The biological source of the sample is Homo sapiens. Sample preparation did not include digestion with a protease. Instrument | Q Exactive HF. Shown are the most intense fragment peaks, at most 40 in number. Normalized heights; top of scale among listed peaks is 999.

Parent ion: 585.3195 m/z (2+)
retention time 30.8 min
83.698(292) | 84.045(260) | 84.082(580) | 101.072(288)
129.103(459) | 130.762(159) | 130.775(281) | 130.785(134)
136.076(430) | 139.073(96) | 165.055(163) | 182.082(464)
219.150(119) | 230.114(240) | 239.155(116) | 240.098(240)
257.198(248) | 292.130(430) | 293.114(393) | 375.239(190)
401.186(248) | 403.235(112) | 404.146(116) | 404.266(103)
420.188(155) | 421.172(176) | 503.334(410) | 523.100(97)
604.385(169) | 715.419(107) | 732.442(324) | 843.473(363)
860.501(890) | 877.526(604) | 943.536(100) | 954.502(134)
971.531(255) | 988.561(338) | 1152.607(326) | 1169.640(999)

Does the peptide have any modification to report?
No modification to report.

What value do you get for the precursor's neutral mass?
1168.624 Da [(m/z − 1.00728) × 2].

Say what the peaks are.
84.045 -> immonium Q-NH3 | 84.082 -> immonium K-NH3 | 101.072 -> immonium Q | 136.076 -> immonium Y | 182.082 -> y1 | 230.114 -> internal TQ | 257.198 -> b2 | 292.130 -> y2-H2O | 293.114 -> y2-NH3 | 375.239 -> internal KFV | 404.266 -> b3 | 420.188 -> y3-H2O | 421.172 -> y3-NH3 | 503.334 -> b4 | 604.385 -> b5 | 715.419 -> b6-NH3 | 732.442 -> b6 | 843.473 -> b7-NH3 | 860.501 -> b7 | 971.531 -> b8-NH3 | 988.561 -> b8 | 1169.640 -> precursor

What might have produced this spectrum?
KKFVTQQQY (prob. 0.99)

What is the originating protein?
E3 SUMO-protein ligase ZNF451 (ZNF451, Q9Y4E5), residues 219 to 227.

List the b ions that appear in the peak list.
b2, b3, b4, b5, b6, b7 and b8.